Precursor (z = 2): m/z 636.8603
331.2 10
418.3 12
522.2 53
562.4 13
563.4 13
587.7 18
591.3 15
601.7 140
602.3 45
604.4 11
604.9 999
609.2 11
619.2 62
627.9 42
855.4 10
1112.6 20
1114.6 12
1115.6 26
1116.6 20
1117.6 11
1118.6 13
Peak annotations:
627.9 → precursor-H2O++
Sequence: [TMTpro]-LIM[Oxidation]C[Carbamidomethyl]FLR
Conf.: tentative

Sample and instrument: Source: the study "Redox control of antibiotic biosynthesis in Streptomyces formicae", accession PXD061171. Origin (species): Streptomyces formicae. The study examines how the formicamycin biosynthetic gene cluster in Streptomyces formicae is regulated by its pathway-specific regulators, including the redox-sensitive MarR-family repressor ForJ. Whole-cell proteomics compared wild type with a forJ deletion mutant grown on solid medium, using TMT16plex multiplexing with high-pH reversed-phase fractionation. Digestion was done with trypsin. Instrument: Orbitrap Eclipse; fragmentation: CID. Fragment masses are of low resolution, good to about 0.5 m/z.